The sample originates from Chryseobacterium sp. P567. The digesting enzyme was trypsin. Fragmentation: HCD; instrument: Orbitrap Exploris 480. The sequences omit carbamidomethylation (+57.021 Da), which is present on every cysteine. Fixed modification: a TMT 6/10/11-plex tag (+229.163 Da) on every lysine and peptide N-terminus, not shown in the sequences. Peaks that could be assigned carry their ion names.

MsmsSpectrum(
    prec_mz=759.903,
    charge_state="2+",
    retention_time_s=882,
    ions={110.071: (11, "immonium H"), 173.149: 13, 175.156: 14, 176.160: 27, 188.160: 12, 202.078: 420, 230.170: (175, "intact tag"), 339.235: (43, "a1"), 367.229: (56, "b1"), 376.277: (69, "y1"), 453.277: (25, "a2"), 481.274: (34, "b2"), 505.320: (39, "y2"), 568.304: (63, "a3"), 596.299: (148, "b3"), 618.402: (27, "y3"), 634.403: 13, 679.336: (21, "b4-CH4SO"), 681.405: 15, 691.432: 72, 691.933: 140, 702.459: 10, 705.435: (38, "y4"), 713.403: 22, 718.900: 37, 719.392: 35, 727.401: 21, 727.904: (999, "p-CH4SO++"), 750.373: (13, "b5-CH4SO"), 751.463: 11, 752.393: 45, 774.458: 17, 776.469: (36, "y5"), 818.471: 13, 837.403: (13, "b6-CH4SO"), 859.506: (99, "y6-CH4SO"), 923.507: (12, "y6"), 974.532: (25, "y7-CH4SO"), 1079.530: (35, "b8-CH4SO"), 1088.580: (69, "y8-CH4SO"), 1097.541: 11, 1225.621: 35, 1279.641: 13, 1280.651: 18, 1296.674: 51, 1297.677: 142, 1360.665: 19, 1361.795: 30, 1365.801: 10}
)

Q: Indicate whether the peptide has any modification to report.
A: Yes, as follows: oxidation on M4.

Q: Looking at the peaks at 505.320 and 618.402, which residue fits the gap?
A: The gap amounts to 113.082; the matching residue is leucine or isoleucine (L/I) at residue mass 113.084.

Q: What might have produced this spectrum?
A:
#1 HNDM[+15.9949]ASLEK: 99%